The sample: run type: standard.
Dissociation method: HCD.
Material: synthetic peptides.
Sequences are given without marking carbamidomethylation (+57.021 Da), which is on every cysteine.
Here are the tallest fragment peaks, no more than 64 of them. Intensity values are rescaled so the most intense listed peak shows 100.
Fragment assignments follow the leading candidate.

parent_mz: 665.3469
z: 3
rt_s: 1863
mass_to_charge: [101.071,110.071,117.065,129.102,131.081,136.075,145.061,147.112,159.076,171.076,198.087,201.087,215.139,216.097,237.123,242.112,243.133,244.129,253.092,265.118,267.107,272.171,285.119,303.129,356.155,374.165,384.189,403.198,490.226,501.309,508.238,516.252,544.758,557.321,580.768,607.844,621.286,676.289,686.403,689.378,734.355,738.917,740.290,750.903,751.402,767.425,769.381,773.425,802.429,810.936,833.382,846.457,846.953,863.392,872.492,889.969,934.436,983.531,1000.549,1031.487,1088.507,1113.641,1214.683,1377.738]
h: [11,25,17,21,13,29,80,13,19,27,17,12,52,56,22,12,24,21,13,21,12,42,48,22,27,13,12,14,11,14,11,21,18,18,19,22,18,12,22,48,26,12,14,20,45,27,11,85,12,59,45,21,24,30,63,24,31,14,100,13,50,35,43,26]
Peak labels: 272.171 [y2+]; 501.309 [y4+]; 773.425 [y7+]; 872.492 [y8+]; 1000.549 [y9+]; 1113.641 [y10+]; 557.321 [y10++]; 1214.683 [y11+]; 607.844 [y11++]; 1377.738 [y12+]; 689.378 [y12++]; 738.917 [y13++]; 767.425 [y14++]; 810.936 [y15++]; 846.457 [y16++]; 889.969 [y17++]; 145.061 [b2+]; 216.097 [b3+]; 303.129 [b4+]; 374.165 [b5+]; 983.531 [y9-NH3+]; 802.429 [y15-NH3++]; 198.087 [b3-H2O+]; 285.119 [b4-H2O+]; 356.155 [b5-H2O+]; 863.392 [b10-H2O+]; 117.065 [a2+]; 131.081 [internal AS-CO]; 159.076 [internal AS]; 215.139 [internal TI]; 237.123 [internal YT-CO]; 244.129 [internal SGV]; 265.118 [internal YT]; 101.071 [immonium Q]; 136.075 [immonium Y]; 846.953 [y16++ isotope]
First choice: SGASASGVYTIQVSNATKPR (0.99)
Molecular formula: C84H140N26O30 | Precursor mass error: -2.0 ppm | Intensity explained: 68% | Residues the ladder does not order: S1-G2, S14-A16, T17-K18, P19-R20